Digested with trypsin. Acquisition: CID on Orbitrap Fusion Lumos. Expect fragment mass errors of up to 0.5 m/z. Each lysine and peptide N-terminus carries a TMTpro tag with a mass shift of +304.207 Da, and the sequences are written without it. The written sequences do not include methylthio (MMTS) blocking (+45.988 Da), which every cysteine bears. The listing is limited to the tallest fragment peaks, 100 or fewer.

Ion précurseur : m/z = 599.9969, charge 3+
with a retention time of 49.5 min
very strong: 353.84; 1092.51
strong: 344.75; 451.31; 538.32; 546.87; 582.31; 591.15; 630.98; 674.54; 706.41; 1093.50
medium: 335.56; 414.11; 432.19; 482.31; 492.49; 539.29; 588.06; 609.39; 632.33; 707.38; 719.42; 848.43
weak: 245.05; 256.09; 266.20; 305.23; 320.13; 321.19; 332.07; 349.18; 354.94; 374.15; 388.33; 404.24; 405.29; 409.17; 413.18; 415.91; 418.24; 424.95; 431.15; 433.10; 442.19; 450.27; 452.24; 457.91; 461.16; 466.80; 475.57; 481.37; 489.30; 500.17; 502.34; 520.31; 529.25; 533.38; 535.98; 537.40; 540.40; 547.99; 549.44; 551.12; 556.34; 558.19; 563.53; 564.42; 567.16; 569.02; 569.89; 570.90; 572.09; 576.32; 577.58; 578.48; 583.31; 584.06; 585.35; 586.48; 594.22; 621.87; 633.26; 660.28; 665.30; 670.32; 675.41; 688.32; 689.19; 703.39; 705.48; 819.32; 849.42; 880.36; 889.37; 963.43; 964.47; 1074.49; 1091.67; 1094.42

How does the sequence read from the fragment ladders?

With m/z 599.9969 and charge 3+, the precursor has a neutral mass of 1796.969 Da.

y series, read from the C-terminus, starting from water plus a proton (19.018):
y1 451.31: +432.29 = K(+304.21)
y2 538.32: +87.01 = S
y3 609.39: +71.07 = A
y4 706.41: +97.02 = P
From the final y ion to the full peptide (MH+): 1091.57 = residues not identified by this step

b-ion ladder, read starting at the N-terminus, from a single proton (1.007):
b1 404.24: +403.23 = V with the terminal +304.21
b2 533.38: +129.14 = E
b3 632.33: +98.95 = V
b4 719.42: +87.09 = S
b5 848.43: +129.01 = E
b6 963.43: +115.00 = D
b7 1092.51: +129.08 = E

The spectrum is assigned to VEVSEDEPASK, calculated mass 1796.965 Da.

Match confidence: 0.99
Ions assigned: 451.31 y1, 538.32 y2, 609.39 y3, 706.41 y4, 353.84 y4²⁺, 418.24 y5²⁺, 404.24 b1, 533.38 b2, 632.33 b3, 719.42 b4, 848.43 b5, 963.43 b6, 482.31 b6²⁺, 1092.51 b7, 546.87 b7²⁺, 630.98 b9²⁺, 674.54 b10²⁺, 520.31 y2-H2O, 1074.49 b7-H2O, 405.29 b1 iso1, 452.24 y1 iso1, 539.29 y2 iso1, 707.38 y4 iso1, 849.42 b5 iso1, 964.47 b6 iso1, 1093.50 b7 iso1